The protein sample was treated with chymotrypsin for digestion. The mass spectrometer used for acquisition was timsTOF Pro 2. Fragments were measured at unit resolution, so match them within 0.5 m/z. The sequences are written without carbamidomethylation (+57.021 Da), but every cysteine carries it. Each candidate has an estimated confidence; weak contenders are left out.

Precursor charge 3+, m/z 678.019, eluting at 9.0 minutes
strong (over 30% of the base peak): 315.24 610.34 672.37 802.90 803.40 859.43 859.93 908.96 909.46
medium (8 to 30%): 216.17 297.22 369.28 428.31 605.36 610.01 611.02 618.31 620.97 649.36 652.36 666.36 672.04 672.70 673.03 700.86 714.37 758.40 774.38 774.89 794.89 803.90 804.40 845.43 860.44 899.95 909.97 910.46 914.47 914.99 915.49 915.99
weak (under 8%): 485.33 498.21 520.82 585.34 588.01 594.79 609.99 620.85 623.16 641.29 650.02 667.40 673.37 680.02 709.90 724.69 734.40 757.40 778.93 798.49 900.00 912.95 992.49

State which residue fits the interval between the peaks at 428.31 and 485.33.
The distance between the peaks is 57.02, which fits the residue mass of glycine (G), 57.02.

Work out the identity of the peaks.
802.90 y(14) 2+, 859.43 y(15) 2+, 908.96 y(16) 2+, 672.37 p-H2O 3+, 610.34 b(17) 3+, 315.24 b(3), 673.03 y(11)-H2O 2+, 652.36 b(7)-H2O, 914.47 b(17) 2+, 428.31 b(4), 605.36 y(5), 714.37 b(13) 2+, 774.38 y(13) 2+, 297.22 b(3)-H2O, 845.43 y(7)-H2O, 216.17 b(2), 798.49 b(8), 734.40 y(6), 900.00 y(16)-H2O 2+, 992.49 y(8), 485.33 b(5), 650.02 b(12) 2+, 520.82 b(10) 2+, 585.34 b(11) 2+

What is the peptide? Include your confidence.
* SKVIGANKNQEEEKSGKW	99%